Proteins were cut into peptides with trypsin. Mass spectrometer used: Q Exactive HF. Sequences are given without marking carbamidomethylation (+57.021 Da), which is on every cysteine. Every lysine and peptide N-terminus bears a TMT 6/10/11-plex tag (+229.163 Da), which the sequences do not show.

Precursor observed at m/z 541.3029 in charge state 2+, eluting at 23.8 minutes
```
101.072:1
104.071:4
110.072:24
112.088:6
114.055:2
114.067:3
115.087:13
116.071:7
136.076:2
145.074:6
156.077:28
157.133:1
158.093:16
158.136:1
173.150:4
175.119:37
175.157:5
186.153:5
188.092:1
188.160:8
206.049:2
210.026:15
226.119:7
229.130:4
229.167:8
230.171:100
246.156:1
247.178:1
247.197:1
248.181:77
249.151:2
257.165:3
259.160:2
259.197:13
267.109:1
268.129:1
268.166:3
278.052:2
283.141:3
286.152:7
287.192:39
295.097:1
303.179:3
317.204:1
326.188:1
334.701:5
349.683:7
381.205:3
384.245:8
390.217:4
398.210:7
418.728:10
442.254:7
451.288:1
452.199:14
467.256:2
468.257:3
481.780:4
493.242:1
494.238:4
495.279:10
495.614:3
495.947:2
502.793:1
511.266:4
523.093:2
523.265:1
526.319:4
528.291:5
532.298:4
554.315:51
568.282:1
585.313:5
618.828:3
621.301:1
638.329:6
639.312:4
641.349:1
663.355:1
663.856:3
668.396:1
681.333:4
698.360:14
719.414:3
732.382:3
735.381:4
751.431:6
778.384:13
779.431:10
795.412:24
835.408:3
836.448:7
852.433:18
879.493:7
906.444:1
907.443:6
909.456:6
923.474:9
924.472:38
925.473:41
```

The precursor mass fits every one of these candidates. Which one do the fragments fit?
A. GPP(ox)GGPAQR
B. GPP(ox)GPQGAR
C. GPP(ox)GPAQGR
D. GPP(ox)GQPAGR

Option: B; peptide: GPP(ox)GPQGAR.

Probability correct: 0.90
Fragment matches: 101.072: Q immonium; 112.088: R-NH3 immonium; 158.093: y1-NH3+; 175.119: y1+; 229.130: y2-NH3+; 230.171: tag ion; 246.156: y2+; 259.197: a1+; 268.129: PP(ox)G internal; 283.141: GPQ internal; 286.152: y3-NH3+; 287.192: b1+; 303.179: y3+; 349.683: y7++; 384.245: b2+; 398.210: y8++; 493.242: PP(ox)GPQ internal; 511.266: y5-NH3+; 526.319: a4+; 528.291: y5+; 532.298: precursor-H2O++; 554.315: b4+; 568.282: y6-NH3+; 585.313: y6+; 681.333: y7-NH3+; 698.360: y7+; 751.431: a6+; 778.384: y8-NH3+; 779.431: b6+; 795.412: y8+; 836.448: b7+